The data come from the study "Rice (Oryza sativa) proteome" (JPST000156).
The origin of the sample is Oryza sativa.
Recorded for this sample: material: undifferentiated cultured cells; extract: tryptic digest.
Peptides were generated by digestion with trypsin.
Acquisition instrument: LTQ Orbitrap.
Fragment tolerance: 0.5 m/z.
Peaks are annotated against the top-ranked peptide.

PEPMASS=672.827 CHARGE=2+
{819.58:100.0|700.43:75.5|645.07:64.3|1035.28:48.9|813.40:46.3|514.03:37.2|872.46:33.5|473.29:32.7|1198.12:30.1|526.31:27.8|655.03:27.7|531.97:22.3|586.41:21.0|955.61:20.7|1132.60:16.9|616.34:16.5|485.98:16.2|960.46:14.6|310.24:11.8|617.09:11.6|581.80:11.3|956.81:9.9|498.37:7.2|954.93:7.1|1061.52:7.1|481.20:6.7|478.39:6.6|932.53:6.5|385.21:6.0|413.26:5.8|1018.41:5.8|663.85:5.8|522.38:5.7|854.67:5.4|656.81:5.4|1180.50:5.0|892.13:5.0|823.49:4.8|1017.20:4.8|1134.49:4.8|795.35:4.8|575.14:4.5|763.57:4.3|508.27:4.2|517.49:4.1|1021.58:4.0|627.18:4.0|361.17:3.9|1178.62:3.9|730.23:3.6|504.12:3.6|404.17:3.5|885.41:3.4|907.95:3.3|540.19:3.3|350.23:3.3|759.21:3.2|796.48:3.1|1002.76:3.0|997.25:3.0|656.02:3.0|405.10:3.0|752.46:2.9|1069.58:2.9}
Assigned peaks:
mz,ion
310.24,y2
473.29,y3
586.41,y4
700.43,y5
813.40,y6
960.46,y7
581.80,y9++
385.21,b4
531.97,b5
645.07,b6
759.21,b7
872.46,b8
1035.28,b9
514.03,b5-H2O
627.18,b6-H2O
1018.41,b9-NH3
1180.50,b10-H2O
504.12,a5
Top candidate: [-17.0265]-QADSFINLYYK, very strong, 99%
PTMs: cyclisation to pyroglutamate on the N-terminus | Monoisotopic mass: 1343.6398 Da | Matched intensity: 50% | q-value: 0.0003 | Precursor neutral mass: 1343.639 Da